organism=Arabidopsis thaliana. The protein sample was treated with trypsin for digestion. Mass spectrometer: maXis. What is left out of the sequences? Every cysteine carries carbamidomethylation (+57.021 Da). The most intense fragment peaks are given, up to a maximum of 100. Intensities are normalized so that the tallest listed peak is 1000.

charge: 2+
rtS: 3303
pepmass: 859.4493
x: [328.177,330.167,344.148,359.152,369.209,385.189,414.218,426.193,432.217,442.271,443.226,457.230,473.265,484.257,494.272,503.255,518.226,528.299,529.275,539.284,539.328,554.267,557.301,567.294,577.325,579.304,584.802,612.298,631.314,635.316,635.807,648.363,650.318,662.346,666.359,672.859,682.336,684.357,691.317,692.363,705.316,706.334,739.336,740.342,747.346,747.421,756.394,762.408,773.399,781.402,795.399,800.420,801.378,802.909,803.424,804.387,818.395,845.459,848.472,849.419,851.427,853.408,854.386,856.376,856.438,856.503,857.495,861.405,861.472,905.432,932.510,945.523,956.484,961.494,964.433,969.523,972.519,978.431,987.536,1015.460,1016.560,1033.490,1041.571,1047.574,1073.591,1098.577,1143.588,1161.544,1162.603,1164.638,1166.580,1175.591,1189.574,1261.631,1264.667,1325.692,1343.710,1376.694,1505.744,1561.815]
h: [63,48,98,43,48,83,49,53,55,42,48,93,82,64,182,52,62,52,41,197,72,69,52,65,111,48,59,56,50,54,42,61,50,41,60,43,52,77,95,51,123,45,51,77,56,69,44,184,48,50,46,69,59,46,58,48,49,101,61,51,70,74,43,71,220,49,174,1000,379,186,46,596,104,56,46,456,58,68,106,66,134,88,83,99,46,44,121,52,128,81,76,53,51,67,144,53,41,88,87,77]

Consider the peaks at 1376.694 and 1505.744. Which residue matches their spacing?
Gap of 129.050 observed, consistent with residue mass 129.043 for glutamate (E).

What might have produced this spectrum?
IVEDVDSVVNATLSTR
Probability correct: 0.99

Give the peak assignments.
y_8 (861.472), y_7 (762.408), y_11 (1162.603), y_5 (577.325), b_9 (956.484), y_10 (1047.574), b_4 (457.230), y_13 (1376.694), y_14 (1505.744), b_7-H2O (740.342), y_6 (648.363), y_15++ (802.909)

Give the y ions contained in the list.
y5, y6, y7, y8, y10, y11, y13, y14 and y15.

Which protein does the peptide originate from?
Serine/threonine-protein kinase STY8 (STY8, O22558), residues 155 to 170 (shared; other genes: 3).